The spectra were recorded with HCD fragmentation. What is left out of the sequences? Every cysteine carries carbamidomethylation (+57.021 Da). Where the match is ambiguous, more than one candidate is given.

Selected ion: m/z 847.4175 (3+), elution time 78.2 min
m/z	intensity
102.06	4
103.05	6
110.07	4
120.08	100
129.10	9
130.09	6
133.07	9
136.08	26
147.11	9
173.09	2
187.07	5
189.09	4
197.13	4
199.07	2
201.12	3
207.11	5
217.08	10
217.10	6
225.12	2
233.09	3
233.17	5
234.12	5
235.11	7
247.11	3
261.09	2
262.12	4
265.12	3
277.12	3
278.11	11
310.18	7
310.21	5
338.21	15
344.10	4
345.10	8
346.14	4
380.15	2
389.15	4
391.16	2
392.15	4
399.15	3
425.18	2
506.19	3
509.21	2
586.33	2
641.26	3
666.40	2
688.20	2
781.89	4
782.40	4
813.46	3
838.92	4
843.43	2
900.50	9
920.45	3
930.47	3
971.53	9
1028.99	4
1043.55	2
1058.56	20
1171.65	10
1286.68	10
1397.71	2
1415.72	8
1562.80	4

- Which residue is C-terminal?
  That is lysine (K).

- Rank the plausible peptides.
  (-17.03)-QLLFSEYNFEDLSASFRSLYK
Confidence in the match: 99%

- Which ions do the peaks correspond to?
  imm. E (102.06), imm. F (120.08), y1-H2O (129.10), y1-NH3 (130.09), imm. Y (136.08), y1 (147.11), internal SE-CO (189.09), a2 (197.13), internal SE-H2O (199.07), internal LS (201.12), b2-H2O (207.11), internal SE (217.08), internal FS-H2O (217.10), b2 (225.12), internal NF-CO (234.12), internal FS (235.11), internal NF (262.12), internal FE (277.12), internal YN (278.11), y2 (310.18), a3 (310.21), b3 (338.21), internal SEY (380.15), internal NFE (391.16), internal FED (392.15), internal YNF (425.18), internal NFED (506.19), y10^2 (586.33), y5 (666.40), y13^2 (781.89), y13^2 13C (782.40), y6 (813.46), y14^2 (838.92), y7 (900.50), y15^2 (920.45), y8 (971.53), y9 (1058.56), y10 (1171.65), y11 (1286.68), y12-H2O (1397.71), y12 (1415.72), y13 (1562.80)

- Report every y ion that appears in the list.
  y1, y2, y5, y6, y7, y8, y9, y10, y11, y12, y13, y14 and y15.

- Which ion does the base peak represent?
  The peak at m/z 120.08 is the ion imm. F, which here means the immonium ion of phenylalanine.

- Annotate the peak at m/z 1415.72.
  The ion observed at m/z 1415.72 is y12. It represents the last 12 residues (EDLSASFRSLYK), charge 1+.

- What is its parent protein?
  Forkhead box protein J3 (FOXJ3, Q9UPW0), residues 281 to 301.